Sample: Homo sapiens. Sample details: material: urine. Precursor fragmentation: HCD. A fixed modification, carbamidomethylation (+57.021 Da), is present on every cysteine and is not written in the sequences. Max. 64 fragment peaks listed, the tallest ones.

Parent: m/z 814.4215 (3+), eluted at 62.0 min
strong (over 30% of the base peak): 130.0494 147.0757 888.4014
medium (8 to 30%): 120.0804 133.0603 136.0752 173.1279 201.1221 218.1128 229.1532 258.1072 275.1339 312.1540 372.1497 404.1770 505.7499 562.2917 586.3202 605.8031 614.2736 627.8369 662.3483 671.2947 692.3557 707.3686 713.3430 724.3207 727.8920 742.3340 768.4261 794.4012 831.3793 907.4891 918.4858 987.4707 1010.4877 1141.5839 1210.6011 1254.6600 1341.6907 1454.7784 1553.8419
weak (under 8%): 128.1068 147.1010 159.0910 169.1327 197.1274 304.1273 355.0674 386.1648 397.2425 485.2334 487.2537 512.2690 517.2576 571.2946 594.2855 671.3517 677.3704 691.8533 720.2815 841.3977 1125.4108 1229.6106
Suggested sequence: VTPVDPNALSFSLLVGGQELEGAQ
P(correct): 0.99
Modifications: none
Calculated monoisotopic mass: 2440.2486 Da
Precursor error: -2.4 ppm
Intensity explained: 57%
Protein: Mucosal addressin cell adhesion molecule 1 (MADCAM1, Q13477)
Location: 139-162
Organism: Homo sapiens
Precursor neutral mass: 2440.243 Da
Explained peaks: 147.0757 = y1, 218.1128 = y2, 275.1339 = y3, 404.1770 = y4, 517.2576 = y5, 831.3793 = y8, 888.4014 = y9, 987.4707 = y10, 201.1221 = b2, 397.2425 = b4, 512.2690 = b5, 794.4012 = b8, 907.4891 = b9, 1141.5839 = b11, 1341.6907 = b13, 1454.7784 = b14, 1553.8419 = b15, 130.0494 = y1-NH3, 258.1072 = y3-NH3, 386.1648 = y4-H2O, 1210.6011 = b12-H2O, 173.1279 = a2, 169.1327 = int. PV-CO, 197.1274 = int. PV, 312.1540 = int. PVD, 372.1497 = int. GGQE, 594.2855 = int. PVDPNA, 120.0804 = immonium F